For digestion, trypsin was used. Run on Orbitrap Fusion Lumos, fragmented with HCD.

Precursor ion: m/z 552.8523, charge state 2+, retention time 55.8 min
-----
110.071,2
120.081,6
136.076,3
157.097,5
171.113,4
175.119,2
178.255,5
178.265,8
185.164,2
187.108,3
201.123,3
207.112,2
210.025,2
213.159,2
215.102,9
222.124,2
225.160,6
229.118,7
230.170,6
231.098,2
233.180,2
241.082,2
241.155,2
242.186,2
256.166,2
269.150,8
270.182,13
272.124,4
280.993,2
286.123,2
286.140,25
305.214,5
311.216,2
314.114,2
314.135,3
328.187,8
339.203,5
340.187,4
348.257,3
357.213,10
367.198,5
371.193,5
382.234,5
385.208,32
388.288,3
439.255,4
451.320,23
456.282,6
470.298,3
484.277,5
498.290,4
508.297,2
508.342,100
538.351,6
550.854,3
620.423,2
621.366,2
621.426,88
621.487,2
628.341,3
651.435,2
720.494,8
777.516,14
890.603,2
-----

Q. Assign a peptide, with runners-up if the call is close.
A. VDLGVLGK[TMTpro]
Posterior probability: 99%

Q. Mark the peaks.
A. 451.320 is y1+ +K[TMTpro] | 508.342 is y2+ +G | 621.426 is y3+ +L | 720.494 is y4+ +V | 777.516 is y5+ +G | 890.603 is y6+ +L | 215.102 is b2+ +VD | 328.187 is b3+ +L | 385.208 is b4+ +G | 484.277 is b5+ +V | 367.198 is b4-H2O+ | 187.108 is a2+ | 357.213 is a4+ | 456.282 is a5+ | 157.097 is int. GV | 171.113 is int. LG | 185.164 is int. VL-CO | 201.123 is int. DL-CO | 213.159 is int. VL | 229.118 is int. DL | 270.182 is int. LGV | 286.140 is int. DLG | 305.214 is cleaved tag

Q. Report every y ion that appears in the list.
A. y1, y2, y3, y4, y5 and y6.

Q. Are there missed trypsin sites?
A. No missed cleavages.

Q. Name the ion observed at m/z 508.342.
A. That peak, m/z 508.342, is y2+: the last 2 residues (GK), charge 1+.